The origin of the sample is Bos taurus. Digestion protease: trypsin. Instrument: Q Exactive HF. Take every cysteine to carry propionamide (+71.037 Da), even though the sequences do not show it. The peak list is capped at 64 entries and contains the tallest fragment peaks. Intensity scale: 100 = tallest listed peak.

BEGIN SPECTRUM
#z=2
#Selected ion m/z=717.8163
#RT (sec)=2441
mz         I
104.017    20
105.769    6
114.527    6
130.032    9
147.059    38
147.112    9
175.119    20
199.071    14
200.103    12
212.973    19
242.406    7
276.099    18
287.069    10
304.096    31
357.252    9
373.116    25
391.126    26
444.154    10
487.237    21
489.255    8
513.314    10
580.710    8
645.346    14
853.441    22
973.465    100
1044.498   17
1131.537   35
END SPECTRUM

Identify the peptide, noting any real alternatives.
CESAPGCGVWQR (prob. 99%)

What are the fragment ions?
175.119: y1; 489.255: y3; 645.346: y5; 973.465: y8; 487.237: y8^2; 1044.498: y9; 1131.537: y10; 304.096: b2; 391.126: b3; 373.116: b3-H2O; 444.154: b4-H2O; 147.059: a1; 276.099: a2

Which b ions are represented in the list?
b2 and b3.

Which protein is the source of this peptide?
Calnexin (CANX, A7Z066), residues 361 to 372.

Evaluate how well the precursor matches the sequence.
By calculation the m/z is 717.8163, which means an error of 0.0 ppm.